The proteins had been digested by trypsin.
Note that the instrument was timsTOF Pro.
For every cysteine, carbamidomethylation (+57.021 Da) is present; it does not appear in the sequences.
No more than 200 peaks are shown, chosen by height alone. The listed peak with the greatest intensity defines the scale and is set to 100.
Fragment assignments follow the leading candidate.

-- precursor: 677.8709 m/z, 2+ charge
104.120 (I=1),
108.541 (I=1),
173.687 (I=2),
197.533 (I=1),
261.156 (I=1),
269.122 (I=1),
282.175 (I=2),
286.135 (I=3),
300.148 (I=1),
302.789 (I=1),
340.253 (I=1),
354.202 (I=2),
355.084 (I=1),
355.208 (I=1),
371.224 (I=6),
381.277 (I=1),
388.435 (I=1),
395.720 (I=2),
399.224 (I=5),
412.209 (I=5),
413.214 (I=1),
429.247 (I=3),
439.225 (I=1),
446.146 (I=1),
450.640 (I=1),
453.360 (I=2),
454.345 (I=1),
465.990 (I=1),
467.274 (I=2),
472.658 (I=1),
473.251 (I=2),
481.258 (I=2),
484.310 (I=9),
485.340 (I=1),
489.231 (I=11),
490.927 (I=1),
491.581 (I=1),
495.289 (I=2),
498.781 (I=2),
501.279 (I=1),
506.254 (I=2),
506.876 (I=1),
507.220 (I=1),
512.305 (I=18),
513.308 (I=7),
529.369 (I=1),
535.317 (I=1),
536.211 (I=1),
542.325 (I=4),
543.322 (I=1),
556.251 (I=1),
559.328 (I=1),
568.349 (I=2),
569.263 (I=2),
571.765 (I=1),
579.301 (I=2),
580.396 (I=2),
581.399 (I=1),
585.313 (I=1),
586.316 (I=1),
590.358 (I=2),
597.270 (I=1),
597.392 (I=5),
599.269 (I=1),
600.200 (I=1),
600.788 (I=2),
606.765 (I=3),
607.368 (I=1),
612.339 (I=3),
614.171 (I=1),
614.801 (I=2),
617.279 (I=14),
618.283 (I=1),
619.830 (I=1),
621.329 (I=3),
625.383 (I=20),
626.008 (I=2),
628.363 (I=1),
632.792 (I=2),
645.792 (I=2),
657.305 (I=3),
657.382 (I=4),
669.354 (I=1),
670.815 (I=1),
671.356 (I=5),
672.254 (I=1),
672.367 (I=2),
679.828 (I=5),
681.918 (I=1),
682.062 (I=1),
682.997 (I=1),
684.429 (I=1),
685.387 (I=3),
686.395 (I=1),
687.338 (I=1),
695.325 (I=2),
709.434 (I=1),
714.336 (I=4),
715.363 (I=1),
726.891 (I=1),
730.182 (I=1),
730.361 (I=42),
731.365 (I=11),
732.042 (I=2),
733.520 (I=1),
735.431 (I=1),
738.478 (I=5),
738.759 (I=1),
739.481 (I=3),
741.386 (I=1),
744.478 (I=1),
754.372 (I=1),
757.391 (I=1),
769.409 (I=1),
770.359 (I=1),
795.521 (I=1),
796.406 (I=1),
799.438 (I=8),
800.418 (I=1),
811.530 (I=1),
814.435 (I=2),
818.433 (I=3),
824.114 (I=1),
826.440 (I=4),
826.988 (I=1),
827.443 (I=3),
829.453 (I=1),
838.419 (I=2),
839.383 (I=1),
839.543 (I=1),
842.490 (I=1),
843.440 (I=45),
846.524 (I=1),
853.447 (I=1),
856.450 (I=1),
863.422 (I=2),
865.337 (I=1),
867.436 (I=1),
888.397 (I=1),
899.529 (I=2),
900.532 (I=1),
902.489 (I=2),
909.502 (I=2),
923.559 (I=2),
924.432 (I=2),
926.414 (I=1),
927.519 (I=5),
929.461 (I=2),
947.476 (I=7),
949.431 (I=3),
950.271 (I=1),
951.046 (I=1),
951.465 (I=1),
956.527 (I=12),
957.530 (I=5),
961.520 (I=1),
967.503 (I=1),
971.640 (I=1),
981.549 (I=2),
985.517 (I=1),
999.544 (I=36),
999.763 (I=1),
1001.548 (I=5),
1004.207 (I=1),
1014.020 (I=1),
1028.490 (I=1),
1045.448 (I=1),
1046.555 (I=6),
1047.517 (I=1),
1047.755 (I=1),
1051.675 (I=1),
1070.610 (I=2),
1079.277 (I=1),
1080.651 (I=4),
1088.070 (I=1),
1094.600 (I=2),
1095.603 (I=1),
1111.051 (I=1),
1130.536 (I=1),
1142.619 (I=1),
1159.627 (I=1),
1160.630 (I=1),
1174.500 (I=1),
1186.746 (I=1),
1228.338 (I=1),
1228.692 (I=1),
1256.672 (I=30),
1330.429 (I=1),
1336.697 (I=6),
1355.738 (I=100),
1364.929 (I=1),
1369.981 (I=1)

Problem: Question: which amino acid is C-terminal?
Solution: Cysteine [C].

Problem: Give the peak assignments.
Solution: 843.44 is y7, 730.36 is y6, 625.38 is b6, 512.31 is b5, 617.28 is y5, 956.53 is y8, 489.23 is y4, 731.37 is y6 iso1, 484.31 is a5, 513.31 is b5 iso1, 371.22 is a4, 399.22 is b4, 957.53 is y8 iso1, 597.39 is a6, 738.48 is b7, 826.44 is y7-NH3, 286.14 is b3, 739.48 is b7 iso1, 621.33 is y11^2, 827.44 is y7-NH3 iso1, 612.34 is y11-H2O^2, 923.56 is b9, 535.32 is y9^2, 607.37 is b6-H2O, 618.28 is y5 iso1, 669.35 is parent-NH3^2

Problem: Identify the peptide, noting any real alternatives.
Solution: IGDLLILQGRPC
ID confidence: 0.99
Not ruled out: none